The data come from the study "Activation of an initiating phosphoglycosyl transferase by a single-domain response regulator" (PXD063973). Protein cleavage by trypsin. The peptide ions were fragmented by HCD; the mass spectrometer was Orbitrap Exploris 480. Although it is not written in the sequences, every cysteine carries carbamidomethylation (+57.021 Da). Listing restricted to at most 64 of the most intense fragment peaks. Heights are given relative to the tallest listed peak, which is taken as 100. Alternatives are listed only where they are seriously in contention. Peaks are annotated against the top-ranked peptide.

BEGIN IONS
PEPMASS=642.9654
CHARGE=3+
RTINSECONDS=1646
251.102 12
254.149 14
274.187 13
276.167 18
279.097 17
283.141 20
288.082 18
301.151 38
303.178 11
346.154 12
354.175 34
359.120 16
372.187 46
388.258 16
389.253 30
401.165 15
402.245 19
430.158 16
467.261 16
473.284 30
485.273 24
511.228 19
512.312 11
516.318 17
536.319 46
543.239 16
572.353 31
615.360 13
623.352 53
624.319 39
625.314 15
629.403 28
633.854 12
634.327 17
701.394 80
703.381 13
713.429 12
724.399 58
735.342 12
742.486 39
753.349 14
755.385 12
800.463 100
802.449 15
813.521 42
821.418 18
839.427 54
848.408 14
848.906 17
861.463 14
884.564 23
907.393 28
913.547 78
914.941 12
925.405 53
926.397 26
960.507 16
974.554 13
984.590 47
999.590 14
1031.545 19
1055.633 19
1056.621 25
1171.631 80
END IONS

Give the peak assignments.
y2 276.167, y3 389.253, y4 536.319, y5 623.352, y6 724.399, y7 839.427, b4 511.228, b5 624.319, b8 925.405, y7-H2O 821.418, b3-H2O 346.154, b6-H2O 735.342, b8-H2O 907.393

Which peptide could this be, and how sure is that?
HPEFIEGDYDTSFLTR
Probability correct: 99%